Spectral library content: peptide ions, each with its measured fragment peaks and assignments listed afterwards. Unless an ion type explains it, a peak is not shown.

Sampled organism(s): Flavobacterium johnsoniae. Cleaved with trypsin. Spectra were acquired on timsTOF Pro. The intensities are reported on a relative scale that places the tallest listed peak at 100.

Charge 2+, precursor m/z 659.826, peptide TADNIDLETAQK
275.1699=14 <y2>
385.1375=14 <b4-NH3>
402.1644=23 <b4>
447.2542=18 <y4>
487.2473=24 <a5>
498.2174=24 <b5-NH3>
515.2456=20 <b5>
576.2977=38 <y5>
689.3876=28 <y6>
804.4100=100 <y7>
917.4897=23 <y8>
1031.5256=12 <y9>
1146.5596=70 <y10>
Estimated probability: 99%

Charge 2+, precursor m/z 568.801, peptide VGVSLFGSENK
343.1963=14 <b4>
456.2808=6 <b5>
490.7500=7 <y9^2+>
534.2505=54 <y5>
681.3150=28 <y6>
794.4053=45 <y7>
881.4350=100 <y8>
1037.5243=13 <y10>
Estimated probability: 99%